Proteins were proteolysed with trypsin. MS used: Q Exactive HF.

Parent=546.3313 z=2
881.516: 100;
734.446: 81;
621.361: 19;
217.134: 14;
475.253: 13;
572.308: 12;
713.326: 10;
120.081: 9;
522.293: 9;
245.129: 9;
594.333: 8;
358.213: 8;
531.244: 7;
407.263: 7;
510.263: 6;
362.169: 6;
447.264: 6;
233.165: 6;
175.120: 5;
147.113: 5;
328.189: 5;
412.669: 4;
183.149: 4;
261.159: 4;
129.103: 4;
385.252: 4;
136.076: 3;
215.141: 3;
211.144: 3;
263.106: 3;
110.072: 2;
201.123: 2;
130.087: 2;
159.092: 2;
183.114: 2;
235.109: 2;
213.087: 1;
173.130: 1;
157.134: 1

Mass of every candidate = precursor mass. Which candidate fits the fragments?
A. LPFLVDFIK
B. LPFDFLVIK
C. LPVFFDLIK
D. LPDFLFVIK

The answer is A.

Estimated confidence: 0.99
Fragment matches: 120.081 (immonium F), 129.103 (y1-H2O), 130.087 (y1-NH3), 147.113 (y1), 183.149 (a2), 211.144 (b2), 217.134 (int(PF-CO)), 233.165 (int(FL-CO)), 245.129 (int(PF)), 261.159 (int(FL)), 328.189 (int(LVD)), 358.213 (b3), 362.169 (int(VDF)), 407.263 (y3), 475.253 (int(FLVD)), 522.293 (y4), 572.308 (int(PFLVD)), 621.361 (y5), 734.446 (y6), 881.516 (y7)